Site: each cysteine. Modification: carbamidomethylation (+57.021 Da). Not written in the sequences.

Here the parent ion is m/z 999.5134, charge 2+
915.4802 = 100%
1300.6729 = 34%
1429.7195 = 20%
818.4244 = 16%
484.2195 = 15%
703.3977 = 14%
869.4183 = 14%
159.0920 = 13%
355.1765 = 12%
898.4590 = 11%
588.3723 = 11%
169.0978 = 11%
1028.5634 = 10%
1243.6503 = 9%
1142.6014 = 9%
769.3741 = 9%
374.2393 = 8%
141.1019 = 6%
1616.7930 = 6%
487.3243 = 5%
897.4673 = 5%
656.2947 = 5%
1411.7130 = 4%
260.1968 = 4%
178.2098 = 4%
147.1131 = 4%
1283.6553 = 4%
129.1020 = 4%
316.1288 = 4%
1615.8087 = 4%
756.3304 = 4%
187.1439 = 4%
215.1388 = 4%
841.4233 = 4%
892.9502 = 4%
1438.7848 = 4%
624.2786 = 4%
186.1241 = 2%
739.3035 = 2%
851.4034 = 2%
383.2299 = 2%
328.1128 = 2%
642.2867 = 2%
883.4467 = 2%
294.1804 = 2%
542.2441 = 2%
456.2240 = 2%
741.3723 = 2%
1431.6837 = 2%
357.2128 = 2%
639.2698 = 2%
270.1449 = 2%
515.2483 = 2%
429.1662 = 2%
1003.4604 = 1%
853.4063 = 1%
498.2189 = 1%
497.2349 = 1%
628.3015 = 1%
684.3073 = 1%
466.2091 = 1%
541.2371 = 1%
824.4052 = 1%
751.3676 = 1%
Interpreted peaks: 147.1131 y1 +K | 260.1968 y2 +L | 374.2393 y3 +N | 487.3243 y4 +L | 588.3723 y5 +T | 703.3977 y6 +D | 818.4244 y7 +N(deam) | 915.4802 y8 +P | 1028.5634 y9 +L | 1142.6014 y10 +N | 1243.6503 y11 +T | 1300.6729 y12 +G | 1429.7195 y13 +E | 1615.8087 y14 +W | 215.1388 b2 +LT | 383.2299 b4 +PA | 129.1020 y1-H2O | 357.2128 y3-NH3 | 897.4673 y8-H2O | 898.4590 y8-NH3 | 1283.6553 y12-NH3 | 1411.7130 y13-H2O | 883.4467 y16-H2O^2 | 294.1804 b3-H2O | 187.1439 a2 | 141.1019 int(PA-CO) | 169.0978 int(PA) | 270.1449 int(TPA) | 316.1288 int(WE) | 328.1128 int(PN(deam)D) | 355.1765 int(PAW) | 456.2240 int(TPAW) | 484.2195 int(PAWE) | 541.2371 int(PAWEG) | 542.2441 int(PN(deam)DTL) | 642.2867 int(PAWEGT) | 159.0920 immonium W
ID: LTPAWEGTNLPN(deam)DTLNLK
Conf.: 99%
Molecular formula: C89H140N22O30
Theoretical neutral mass: 1997.0106 Da
Mass error: +0.8 ppm
Share of listed intensity explained: 81%
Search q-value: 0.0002

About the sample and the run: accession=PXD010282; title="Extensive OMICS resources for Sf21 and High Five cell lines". Species in the dataset: Spodoptera frugiperda and Trichoplusia ni. The enzyme used for digestion was trypsin. Peaks come from MaxQuant's processed lists, in which most multiply charged fragments are given as 1+.